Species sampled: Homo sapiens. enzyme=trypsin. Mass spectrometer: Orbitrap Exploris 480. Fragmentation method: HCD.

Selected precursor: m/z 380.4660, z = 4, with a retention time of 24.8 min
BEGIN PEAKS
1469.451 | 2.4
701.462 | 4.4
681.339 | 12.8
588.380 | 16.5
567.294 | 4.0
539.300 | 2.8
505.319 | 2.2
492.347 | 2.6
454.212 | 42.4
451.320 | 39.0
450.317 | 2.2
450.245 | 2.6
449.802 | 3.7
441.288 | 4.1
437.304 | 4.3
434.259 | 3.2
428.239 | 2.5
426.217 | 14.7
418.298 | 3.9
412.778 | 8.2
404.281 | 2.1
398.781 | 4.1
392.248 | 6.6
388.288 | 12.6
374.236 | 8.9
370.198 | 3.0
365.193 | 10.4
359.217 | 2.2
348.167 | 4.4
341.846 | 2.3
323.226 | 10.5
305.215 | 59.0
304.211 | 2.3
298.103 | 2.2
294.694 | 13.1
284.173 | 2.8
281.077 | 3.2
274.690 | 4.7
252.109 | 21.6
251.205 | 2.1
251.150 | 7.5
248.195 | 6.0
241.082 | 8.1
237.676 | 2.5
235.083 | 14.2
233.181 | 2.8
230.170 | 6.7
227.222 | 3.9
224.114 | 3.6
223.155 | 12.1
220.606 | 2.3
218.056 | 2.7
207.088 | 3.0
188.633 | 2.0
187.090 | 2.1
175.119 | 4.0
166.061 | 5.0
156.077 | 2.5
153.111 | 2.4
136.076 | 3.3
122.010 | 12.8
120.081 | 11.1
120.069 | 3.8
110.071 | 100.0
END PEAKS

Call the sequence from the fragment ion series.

The precursor is at m/z 380.4660, its charge is 4+, and its neutral mass is 1517.835 Da.

y ladder as read from the C-terminus, with water plus a proton (19.018) as the base:
y1 451.320: +432.302 = K(+304.21)
y2 588.380: +137.060 = H
y3 701.462: +113.082 = L/I
The last y ion falls 817.38 short of MH+, which corresponds to a gap (residues unknown)

b ladder, read from the N-terminal end, beginning with a proton (1.007):
b1 454.212: +453.205 = C(+45.99) with the terminal +304.21
b2 567.294: +113.082 = L/I
b3 681.339: +114.045 = N

From b 681.339, y 701.462 and the neutral mass: 137.05 = H

Assigned peptide [TMTpro]-C[Methylthio]INHLHK[TMTpro], theoretical mass 1517.846 Da. The masses do not tell L from I, so that choice is not read from the ladders.

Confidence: 0.99
Matched peaks:
* 451.320 = y(1)
* 588.380 = y(2)
* 294.694 = y(2)++
* 701.462 = y(3)
* 454.212 = b(1)
* 567.294 = b(2)
* 681.339 = b(3)
* 426.217 = a(1)
* 539.300 = a(2)
* 223.155 = HL-CO internal
* 224.114 = NH-CO internal
* 251.150 = HL internal
* 252.109 = NH internal
* 365.193 = INH internal
* 110.071 = imm. H
* 305.215 = whole tag